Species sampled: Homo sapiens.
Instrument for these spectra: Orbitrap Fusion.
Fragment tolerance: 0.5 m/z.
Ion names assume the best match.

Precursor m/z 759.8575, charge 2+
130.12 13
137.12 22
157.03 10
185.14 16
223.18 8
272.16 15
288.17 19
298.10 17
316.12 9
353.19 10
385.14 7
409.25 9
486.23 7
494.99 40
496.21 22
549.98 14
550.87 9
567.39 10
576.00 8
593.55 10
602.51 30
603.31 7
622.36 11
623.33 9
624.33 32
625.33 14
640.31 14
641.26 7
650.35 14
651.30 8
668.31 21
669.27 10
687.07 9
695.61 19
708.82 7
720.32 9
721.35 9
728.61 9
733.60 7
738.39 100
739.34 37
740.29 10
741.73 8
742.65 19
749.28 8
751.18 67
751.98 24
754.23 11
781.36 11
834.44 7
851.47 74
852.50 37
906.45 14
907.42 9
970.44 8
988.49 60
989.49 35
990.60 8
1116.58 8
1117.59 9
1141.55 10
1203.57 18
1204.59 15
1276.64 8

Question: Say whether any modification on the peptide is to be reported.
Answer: Yes, as follows: a heavy SILAC label on R13.

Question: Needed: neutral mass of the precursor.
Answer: M = (m/z − 1.00728) × 2 = 1517.700 Da.

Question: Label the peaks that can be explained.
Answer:
  185.14 y1
  272.16 y2
  409.25 y3
  567.39 y5
  624.33 y6
  738.39 y7
  851.47 y8
  988.49 y9
  494.99 y9(2+)
  1116.58 y10
  1203.57 y11
  602.51 y11(2+)
  695.61 y12(2+)
  316.12 b2
  668.31 b5
  781.36 b6
  720.32 y7-18
  834.44 y8-17
  549.98 y10-18(2+)
  298.10 b2-18
  385.14 b3-18
  650.35 b5-18
  288.17 a2
  640.31 a5
  751.18 parent-18(2+)
  625.33 y6 13C
  669.27 b5 13C
  739.34 y7 13C
  852.50 y8 13C
  989.49 y9 13C
  1204.59 y11 13C

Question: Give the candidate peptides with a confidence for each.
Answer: EWSQHINGASHSR[Label:13C(6)15N(4)]
Certainty: 99%
Alternative assignments: none in contention

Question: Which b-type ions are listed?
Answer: b2, b5 and b6.

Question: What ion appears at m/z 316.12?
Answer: Assignment for m/z 316.12: b2, i.e. the first 2 residues (EW), charge 1+.